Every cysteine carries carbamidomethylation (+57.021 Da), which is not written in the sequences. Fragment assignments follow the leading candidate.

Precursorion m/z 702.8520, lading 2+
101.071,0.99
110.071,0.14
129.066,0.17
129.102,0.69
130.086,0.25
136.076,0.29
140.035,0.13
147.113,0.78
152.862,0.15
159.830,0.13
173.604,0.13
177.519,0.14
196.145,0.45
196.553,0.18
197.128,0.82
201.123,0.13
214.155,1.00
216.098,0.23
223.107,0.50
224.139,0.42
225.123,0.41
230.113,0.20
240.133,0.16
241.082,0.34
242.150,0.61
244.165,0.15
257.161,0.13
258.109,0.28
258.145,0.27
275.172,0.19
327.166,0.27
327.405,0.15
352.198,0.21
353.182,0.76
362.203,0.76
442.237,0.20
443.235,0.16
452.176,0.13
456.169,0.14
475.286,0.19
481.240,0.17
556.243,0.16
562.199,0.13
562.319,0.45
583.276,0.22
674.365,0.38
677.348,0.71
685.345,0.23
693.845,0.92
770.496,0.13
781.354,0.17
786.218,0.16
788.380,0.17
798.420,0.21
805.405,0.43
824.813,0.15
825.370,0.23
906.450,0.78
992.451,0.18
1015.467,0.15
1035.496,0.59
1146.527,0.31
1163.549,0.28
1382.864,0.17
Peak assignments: 147.113 (y1 +K), 275.172 (y2 +Q), 362.203 (y3 +S), 475.286 (y4 +L), 562.319 (y5 +S), 677.348 (y6 +D), 805.405 (y7 +Q), 906.450 (y8 +T), 1035.496 (y9 +E), 1163.549 (y10 +Q), 242.150 (b2 +QL), 129.102 (y1-H2O), 130.086 (y1-NH3), 257.161 (y2-H2O), 258.145 (y2-NH3), 788.380 (y7-NH3), 1146.527 (y10-NH3), 224.139 (b2-H2O), 225.123 (b2-NH3), 352.198 (b3-H2O), 353.182 (b3-NH3), 481.240 (b4-H2O), 583.276 (b5-NH3), 825.370 (b7-H2O), 101.071 (a1), 214.155 (a2), 693.845 (p-H2O²⁺), 201.123 (int. SL), 216.098 (int. SQ), 230.113 (int. TQ), 258.109 (int. QE)
Best candidate: QLQETQDSLSQK
Chance of being right: 0.99
Modifications: none | Calculated mass: 1403.6892 Da | Error: +0.1 ppm | Intensity explained: 66% | Bond coverage: 10 of 11 | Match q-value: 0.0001 | Protein match: Golgin B1 (golgb1, A0A671VXN4) | Protein positions: 1311-1322 | Species: Sparus aurata | Measured neutral mass: 1403.689 Da

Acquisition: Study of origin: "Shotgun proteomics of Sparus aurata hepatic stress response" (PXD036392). The biological material was derived from Sparus aurata. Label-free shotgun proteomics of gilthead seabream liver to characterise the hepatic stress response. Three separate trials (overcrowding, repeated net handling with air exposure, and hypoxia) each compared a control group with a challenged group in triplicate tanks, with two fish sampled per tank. Conditions of this sample: material: liver; trial: overcrowding; time: 54 days. Proteins were subjected to digestion with trypsin. Instrument used: Q Exactive.